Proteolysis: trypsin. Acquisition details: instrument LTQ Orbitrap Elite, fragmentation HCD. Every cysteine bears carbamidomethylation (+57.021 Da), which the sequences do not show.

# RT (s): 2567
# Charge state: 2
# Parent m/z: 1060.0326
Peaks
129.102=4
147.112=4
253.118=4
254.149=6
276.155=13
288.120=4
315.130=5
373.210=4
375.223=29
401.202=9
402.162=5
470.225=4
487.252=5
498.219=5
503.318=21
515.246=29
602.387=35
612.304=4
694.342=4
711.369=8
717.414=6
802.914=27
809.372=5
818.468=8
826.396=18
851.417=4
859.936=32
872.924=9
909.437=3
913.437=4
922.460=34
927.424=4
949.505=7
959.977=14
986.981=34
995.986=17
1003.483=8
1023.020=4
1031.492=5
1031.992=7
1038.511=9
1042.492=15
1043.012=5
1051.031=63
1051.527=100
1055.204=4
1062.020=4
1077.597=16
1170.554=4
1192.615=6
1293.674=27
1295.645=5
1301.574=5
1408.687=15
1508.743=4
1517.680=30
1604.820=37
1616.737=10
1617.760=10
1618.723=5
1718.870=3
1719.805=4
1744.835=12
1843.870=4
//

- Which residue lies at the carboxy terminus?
  Lysine (K)

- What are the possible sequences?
  1. LSAENPVDTDKMTDVKVEK (confidence 0.99)

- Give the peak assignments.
  1051.527: p-NH3^2, 1051.031: p-H2O^2, 1604.820: y(14), 602.387: y(5), 922.460: b(17)^2, 986.981: b(18)^2, 859.936: y(15)^2, 1517.680: b(14), 515.246: b(5), 375.223: y(3), 802.914: y(14)^2, 1293.674: y(11), 503.318: y(4), 826.396: b(8), 1077.597: y(9), 1408.687: y(12), 959.977: y(17)^2, 276.155: y(2), 1744.835: b(16), 1616.737: b(15), 872.924: b(16)^2, 401.202: b(4), 818.468: y(7), 711.369: b(7), 1003.483: y(18)^2, 949.505: y(8), 1192.615: y(10), 254.149: b(3)-H2O, 717.414: y(6), 487.252: a(5), 498.219: b(5)-NH3, 315.130: internal AEN, 402.162: internal SAEN, 809.372: b(8)-NH3, 129.102: y(1)-H2O, 612.304: b(6), 1170.554: b(11), 147.112: y(1), 373.210: a(4), 694.342: b(7)-NH3, 851.417: y(15)-NH3^2, 288.120: internal SAE, 1718.870: y(15), 909.437: b(9)-H2O

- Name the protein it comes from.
  Pre-mRNA-splicing factor ATP-dependent RNA helicase-like protein cdc28 (cdc28, Q10752), residues 391 to 409.

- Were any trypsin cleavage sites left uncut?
  It contains 2, located after K11 and K16.

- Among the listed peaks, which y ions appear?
  y1, y2, y3, y4, y5, y6, y7, y8, y9, y10, y11, y12, y14, y15, y17 and y18.